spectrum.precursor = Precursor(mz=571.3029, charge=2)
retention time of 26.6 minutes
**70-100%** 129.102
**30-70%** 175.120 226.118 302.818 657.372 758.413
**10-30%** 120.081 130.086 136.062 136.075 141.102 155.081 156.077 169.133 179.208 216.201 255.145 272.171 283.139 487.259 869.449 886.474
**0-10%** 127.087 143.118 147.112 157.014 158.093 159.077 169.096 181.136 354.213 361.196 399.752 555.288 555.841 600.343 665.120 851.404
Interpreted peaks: {"175.12": "y1+ +R", "272.17": "y2+ +P", "487.26": "y4+ +NT", "600.34": "y5+ +I", "657.37": "y6+ +G", "758.41": "y7+ +T", "886.47": "y8+ +Q", "159.08": "b2+ +TG", "158.09": "y1-NH3+", "255.15": "y2-NH3+", "869.45": "y8-NH3+", "283.14": "int GPQ"}
Top hit: TGPQTGINTPR
Confidence: near certain, 99%
Modifications: none
Formula: C47H80N16O17
Theoretical neutral mass: 1140.5887 Da
Error: +2.2 ppm
Explained intensity: 38%
Bond coverage: 8 of 10
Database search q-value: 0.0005
Neutral mass: 1140.591 Da
Cleavage: one end was not made by the enzyme
Stretches of unproven order: T1-G2, N8-T9

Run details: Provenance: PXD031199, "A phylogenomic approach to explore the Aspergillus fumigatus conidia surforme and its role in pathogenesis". Recorded for this sample: material: conidial surface peptides (trypsin shaving); medium: potato dextrose agar. Proteolysis was carried out with trypsin. The experiment used Q Exactive HF as its mass spectrometer.